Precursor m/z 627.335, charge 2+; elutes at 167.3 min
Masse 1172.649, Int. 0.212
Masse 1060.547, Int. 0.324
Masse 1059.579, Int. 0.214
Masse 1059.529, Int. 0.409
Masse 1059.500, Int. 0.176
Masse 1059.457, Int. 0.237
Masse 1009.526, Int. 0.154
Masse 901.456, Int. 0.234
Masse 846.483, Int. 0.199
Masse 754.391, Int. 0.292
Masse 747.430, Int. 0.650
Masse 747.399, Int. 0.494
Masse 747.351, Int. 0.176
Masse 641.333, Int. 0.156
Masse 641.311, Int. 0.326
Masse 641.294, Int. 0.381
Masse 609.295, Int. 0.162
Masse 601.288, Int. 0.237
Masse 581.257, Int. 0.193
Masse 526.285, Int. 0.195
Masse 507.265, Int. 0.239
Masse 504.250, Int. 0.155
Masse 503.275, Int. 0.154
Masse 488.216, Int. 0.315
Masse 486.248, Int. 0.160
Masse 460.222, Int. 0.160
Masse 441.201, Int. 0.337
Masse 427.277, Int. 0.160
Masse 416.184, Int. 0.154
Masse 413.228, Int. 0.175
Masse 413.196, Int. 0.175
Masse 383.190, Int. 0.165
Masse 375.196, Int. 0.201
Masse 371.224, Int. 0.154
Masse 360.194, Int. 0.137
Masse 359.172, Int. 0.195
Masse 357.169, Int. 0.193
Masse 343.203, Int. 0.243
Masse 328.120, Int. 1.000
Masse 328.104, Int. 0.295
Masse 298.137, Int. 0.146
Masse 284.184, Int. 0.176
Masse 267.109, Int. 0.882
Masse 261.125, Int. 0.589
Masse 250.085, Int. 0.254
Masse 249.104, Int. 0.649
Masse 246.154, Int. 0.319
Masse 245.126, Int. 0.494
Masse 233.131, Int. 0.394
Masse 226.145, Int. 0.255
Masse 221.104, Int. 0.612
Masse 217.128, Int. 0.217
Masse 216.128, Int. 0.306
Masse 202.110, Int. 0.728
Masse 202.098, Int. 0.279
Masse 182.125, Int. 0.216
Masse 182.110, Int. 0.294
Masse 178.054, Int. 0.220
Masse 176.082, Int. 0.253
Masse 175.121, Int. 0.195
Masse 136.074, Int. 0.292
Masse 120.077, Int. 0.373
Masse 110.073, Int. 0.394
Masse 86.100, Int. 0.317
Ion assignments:
m/z 120.077: a1
m/z 136.074: imm. Y
m/z 217.128: a2
m/z 245.126: b2
m/z 371.224: y3-H2O
m/z 486.248: y4-NH3
m/z 503.275: y4
m/z 507.265: b4
m/z 747.399: y6
m/z 846.483: y7
m/z 1009.526: y8
Interpretation: FPYVPFNELK
Certainty: 90%
Monoisotopic mass: 1252.6492 Da
Bond coverage: 4 of 9
Protein: Mucin-5B-like (LOC121393064, A0A1L8GD65)
Location: 77-86
Measured neutral mass: 1252.655 Da

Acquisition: This one is from Xenopus laevis. Proteolytic enzyme: trypsin.